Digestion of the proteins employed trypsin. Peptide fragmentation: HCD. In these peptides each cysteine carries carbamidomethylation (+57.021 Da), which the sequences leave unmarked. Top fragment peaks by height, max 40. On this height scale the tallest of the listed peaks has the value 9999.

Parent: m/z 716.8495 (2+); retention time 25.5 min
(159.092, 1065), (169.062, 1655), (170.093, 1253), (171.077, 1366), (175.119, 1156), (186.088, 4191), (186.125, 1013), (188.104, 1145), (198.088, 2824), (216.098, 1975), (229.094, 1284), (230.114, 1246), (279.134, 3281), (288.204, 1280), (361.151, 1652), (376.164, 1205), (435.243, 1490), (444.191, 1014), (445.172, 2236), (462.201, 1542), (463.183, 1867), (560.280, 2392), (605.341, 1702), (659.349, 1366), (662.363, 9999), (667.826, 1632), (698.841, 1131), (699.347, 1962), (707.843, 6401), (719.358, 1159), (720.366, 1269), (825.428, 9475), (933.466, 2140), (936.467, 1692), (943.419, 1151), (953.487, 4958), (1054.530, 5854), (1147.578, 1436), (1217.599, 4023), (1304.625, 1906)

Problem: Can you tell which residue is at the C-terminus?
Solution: Y (tyrosine).

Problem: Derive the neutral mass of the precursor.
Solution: The expression (m/z − 1.00728) × 2 evaluates to 1431.684 Da.

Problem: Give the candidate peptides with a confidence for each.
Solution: QSYTQYGGLRPY 0.99

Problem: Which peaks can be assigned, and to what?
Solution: 188.104: a2, 198.088: b2-H2O, 216.098: b2, 230.114: internal TQ, 279.134: y2, 361.151: b3-H2O, 462.201: b4-H2O, 463.183: b4-NH3, 605.341: y5, 662.363: y6, 707.843: parent-H2O^2, 825.428: y7, 936.467: y8-NH3, 953.487: y8, 1054.530: y9, 1217.599: y10, 1304.625: y11

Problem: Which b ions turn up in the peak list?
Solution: b2.

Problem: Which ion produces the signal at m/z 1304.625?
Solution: m/z 1304.625 represents y11, namely the last 11 residues (SYTQYGGLRPY), charge 1+.

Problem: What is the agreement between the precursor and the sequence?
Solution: Error +4.3 ppm vs. calculated m/z 716.8464.

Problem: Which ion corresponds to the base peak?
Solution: Ion: y6. m/z: 662.363. Corresponds to the last 6 residues (GGLRPY), charge 1+.